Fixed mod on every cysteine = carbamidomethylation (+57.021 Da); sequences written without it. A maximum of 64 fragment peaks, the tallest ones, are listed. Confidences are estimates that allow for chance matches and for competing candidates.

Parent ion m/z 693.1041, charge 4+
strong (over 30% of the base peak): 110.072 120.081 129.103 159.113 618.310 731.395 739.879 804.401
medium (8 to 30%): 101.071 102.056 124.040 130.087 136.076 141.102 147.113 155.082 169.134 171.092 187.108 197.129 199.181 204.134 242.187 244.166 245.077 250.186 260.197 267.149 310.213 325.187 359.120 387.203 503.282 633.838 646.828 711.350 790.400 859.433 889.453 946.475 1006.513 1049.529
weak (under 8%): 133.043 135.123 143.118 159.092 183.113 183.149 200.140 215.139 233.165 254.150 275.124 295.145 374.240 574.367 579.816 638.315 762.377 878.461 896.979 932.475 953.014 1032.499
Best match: SVPQYRPRPANPDEIGNFIDENLK [99%]
Modified residues: none
Chemical formula: C122H189N35O39
Calculated mass: 2768.3882 Da
Explained intensity: 61%
Organism: Mus musculus
Termini: one end was not made by the enzyme
Order taken from the database: S1-V2, P3-N11, P12-D13, F18-I19
Peak identities:
- imm(F), 120.081
- b13++, 739.879
- b14++, 804.401
- y5, 618.310
- a2, 159.113
- y1-H2O, 129.103
- int(VP), 197.129
- y1, 147.113
- b17++, 946.475
- imm(Q), 101.071
- b16++, 889.453
- b11++, 633.838
- int(VP-CO), 169.134
- y4, 503.282
- int(DEN), 359.120
- imm(Y), 136.076
- b2, 187.108
- y1-NH3, 130.087
- int(DE), 245.077
- imm(E), 102.056
- int(VPQ), 325.187
- y2, 260.197
- y9, 1049.529
- y2-H2O, 242.187
- y3, 374.240
- y9-NH3, 1032.499
- y7, 878.461

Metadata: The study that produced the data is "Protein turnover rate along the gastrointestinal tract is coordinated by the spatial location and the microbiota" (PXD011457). The sample is from Mus musculus. Sample details: fraction: SAX fraction pH 3. Peptides were generated by digestion with trypsin. Tandem mass spectra were obtained by HCD.